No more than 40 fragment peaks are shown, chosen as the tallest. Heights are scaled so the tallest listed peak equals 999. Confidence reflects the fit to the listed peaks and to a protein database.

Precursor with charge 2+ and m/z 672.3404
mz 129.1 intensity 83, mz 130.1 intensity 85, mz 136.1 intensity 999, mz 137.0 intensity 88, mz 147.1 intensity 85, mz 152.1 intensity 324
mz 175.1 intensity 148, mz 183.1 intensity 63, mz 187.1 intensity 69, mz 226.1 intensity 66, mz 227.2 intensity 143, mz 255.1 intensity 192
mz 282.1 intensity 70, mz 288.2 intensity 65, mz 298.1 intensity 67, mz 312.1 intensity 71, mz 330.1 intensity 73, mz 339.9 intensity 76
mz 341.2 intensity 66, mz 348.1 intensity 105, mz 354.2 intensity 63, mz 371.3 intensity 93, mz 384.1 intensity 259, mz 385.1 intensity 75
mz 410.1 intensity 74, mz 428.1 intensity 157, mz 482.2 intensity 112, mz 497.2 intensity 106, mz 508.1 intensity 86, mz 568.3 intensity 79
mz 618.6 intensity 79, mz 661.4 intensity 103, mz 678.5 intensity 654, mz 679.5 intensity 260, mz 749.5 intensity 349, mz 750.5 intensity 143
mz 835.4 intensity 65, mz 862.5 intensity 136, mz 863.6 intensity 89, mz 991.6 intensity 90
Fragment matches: [(175.1, "y1"), (371.3, "y3"), (678.5, "y6"), (339.9, "y6^2"), (749.5, "y7"), (862.5, "y8"), (991.6, "y9"), (282.1, "b2"), (482.2, "b4"), (354.2, "y3-NH3"), (661.4, "y6-NH3"), (255.1, "b3-H3PO4"), (384.1, "b4-H3PO4"), (497.2, "b5-H3PO4"), (568.3, "b6-H3PO4"), (385.1, "b4-H3PO4 iso1"), (679.5, "y6 iso1"), (750.5, "y7 iso1"), (863.6, "y8 iso1")]
Ranked matches:
1. NS[+79.9663]AEIAPPLPVR: confident
PTMs: phosphorylation on S2 | Elemental formula: C56H95N16O20P | Monoisotopic mass: 1342.6646 Da | Mass error: +1.2 ppm | Bond coverage: 7 of 11 | From protein: Dedicator of cytokinesis protein 5 (Dock5, B2RY04) | Residues: 1831-1842 | Organism: Mus musculus | Observed mass: 1342.666 Da | Order not shown by the fragments: N1-S2, P7-L9, P10-V11

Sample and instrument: Species: Mus musculus. Source instrument: Orbitrap Fusion Lumos. Fragments were measured at unit resolution, so match them within 0.5 m/z.